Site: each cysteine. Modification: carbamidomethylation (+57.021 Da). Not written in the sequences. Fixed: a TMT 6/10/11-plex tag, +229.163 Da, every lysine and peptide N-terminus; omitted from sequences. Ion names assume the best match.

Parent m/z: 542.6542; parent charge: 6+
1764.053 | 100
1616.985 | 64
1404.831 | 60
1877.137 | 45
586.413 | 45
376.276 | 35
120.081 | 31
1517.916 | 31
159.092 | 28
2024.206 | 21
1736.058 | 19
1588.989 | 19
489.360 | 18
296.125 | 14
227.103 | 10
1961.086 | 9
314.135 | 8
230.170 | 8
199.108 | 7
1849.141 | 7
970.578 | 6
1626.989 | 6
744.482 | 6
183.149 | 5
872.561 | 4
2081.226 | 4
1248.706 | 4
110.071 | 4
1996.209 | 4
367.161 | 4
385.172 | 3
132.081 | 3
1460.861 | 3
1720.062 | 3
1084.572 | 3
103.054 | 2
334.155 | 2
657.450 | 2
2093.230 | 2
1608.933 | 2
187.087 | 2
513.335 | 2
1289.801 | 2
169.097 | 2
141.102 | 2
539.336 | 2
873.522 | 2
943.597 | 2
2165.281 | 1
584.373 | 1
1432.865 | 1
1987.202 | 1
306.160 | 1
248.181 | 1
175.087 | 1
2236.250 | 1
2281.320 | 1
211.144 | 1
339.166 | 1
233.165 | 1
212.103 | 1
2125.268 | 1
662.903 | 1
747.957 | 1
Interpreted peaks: y1 at 376.276; y2 at 489.360; y3 at 586.413; y4 at 657.450; y5 at 744.482; y6 at 873.522; y7 at 970.578; b5 at 1289.801; b6 at 1404.831; b7 at 1517.916; b8 at 1616.985; b9 at 1764.053; b10 at 1877.137; b11 at 2024.206; b13 at 2281.320; a8 at 1588.989; a9 at 1736.058; a10 at 1849.141; a11 at 1996.209; int AP-CO at 141.102; int AP at 169.097; int PL-CO at 183.149; int PE-CO at 199.108; int PL at 211.144; int PE at 227.103; int PES-H2O at 296.125; int FW-CO at 306.160; int PES at 314.135; int FW at 334.155; int APES at 385.172; imm. F at 120.081; imm. W at 159.092; cleaved tag at 230.170
Candidate sequences: {"ESKKEDLVFIFWAPESAPLK": 0.99}
PTMs: only the fixed ones | Calculated monoisotopic mass: 3249.8825 Da | Cleavages seen: 14 of 19 | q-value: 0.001 | Measured neutral mass: 3249.882 Da | Residues the ladder does not order: E1-E5, W12-A13

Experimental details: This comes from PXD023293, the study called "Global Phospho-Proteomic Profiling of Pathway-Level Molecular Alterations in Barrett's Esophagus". The biological source of the sample is Homo sapiens. Protease: trypsin. Source instrument: Q Exactive HF-X. These are deconvoluted peaks, so an ion of higher charge, the precursor included, can appear at its 1+ m/z.